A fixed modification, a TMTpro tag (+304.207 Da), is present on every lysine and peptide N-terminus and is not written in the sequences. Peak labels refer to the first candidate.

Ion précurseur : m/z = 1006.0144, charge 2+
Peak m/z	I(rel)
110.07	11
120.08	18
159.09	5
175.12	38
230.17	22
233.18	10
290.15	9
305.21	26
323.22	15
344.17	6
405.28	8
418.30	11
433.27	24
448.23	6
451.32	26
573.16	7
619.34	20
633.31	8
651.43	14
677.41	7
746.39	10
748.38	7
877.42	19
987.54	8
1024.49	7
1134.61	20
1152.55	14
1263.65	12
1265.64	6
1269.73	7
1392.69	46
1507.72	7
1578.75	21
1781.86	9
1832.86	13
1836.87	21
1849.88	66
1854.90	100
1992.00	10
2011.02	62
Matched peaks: 175.12 is y1 +R, 448.23 is y3 +SW, 633.31 is y5 +AN, 746.39 is y6 +L, 987.54 is y8 +QI, 1134.61 is y9 +F, 1263.65 is y10 +E, 1392.69 is y11 +E, 1507.72 is y12 +D, 1578.75 is y13 +A, 433.27 is b1 +Q, 619.34 is b3 +AD, 748.38 is b4 +E, 877.42 is b5 +E, 1024.49 is b6 +F, 1152.55 is b7 +Q, 1265.64 is b8 +I, 344.17 is y2-NH3, 405.28 is a1, 2011.02 is p, 120.08 is immonium F, 159.09 is immonium W, 305.21 is tag ion
Sequences that fit:
1. QADEEFQILANSWR	almost certain
Modifications: only the fixed ones | Formula: C83[13C]7H136N22[15N]2O28 | Error: +0.5 ppm | Cleavages seen: 11 of 13 | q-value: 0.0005 | Protein's organism: Homo sapiens | Measured neutral mass: 2010.014 Da | Residues the ladder does not order: A10-N11, S12-W13

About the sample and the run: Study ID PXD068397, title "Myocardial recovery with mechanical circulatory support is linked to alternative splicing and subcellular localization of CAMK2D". Source species: Homo sapiens. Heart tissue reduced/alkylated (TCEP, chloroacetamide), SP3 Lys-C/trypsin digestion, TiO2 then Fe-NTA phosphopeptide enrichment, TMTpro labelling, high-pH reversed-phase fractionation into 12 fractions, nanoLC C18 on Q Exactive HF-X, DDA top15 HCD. The protease used was trypsin. Spectra from Q Exactive HF-X. Where isotope peaks gave a fragment's charge, it was converted to its singly charged m/z.